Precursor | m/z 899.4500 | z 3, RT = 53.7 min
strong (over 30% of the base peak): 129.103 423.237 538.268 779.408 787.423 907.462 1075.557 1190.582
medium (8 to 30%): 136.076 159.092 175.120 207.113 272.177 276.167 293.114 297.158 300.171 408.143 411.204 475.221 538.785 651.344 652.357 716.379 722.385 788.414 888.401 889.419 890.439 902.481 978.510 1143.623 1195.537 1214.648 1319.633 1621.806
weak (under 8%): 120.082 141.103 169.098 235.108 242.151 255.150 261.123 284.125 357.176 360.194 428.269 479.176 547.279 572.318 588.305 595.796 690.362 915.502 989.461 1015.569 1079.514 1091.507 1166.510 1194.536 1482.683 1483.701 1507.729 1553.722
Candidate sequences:
- WLKPYVDLQAYEDPAQGALDFTR (confident)
Modifications: none | Theoretical neutral mass: 2695.3282 Da | Precursor error: -0.0 ppm | Share of listed intensity explained: 76% | Backbone bonds with an ion: 18 of 22 | Taxon: Homo sapiens | Order not fixed by the main ion series: W1-L2, P4-D7
Identified fragments: 175.120 is y1; 276.167 is y2; 423.237 is y3; 538.268 is y4; 651.344 is y5; 722.385 is y6; 779.408 is y7; 907.462 is y8; 978.510 is y9; 1075.557 is y10; 1190.582 is y11; 595.796 is y11^2; 1319.633 is y12; 1482.683 is y13; 1553.722 is y14; 300.171 is b2; 428.269 is b3; 902.481 is b7; 1015.569 is b8; 1143.623 is b9; 572.318 is b9^2; 1214.648 is b10; 1621.806 is b13; 261.123 is y4-17^2; 890.439 is y8-17; 889.419 is y16-17^2; 272.177 is a2; 141.103 is int. PA-28; 169.098 is int. PA; 207.113 is int. AY-28; 235.108 is int. AY; 242.151 is int. LQ; 284.125 is int. DPA; 293.114 is int. YE; 297.158 is int. PAQ; 357.176 is int. DLQ; 360.194 is int. PYV; 408.143 is int. YED; 475.221 is int. PYVD; 479.176 is int. AYED; 588.305 is int. PYVDL; 120.082 is imm(F); 136.076 is imm(Y); 159.092 is imm(W)

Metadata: Organism of origin: Homo sapiens. Fragmentation method: HCD.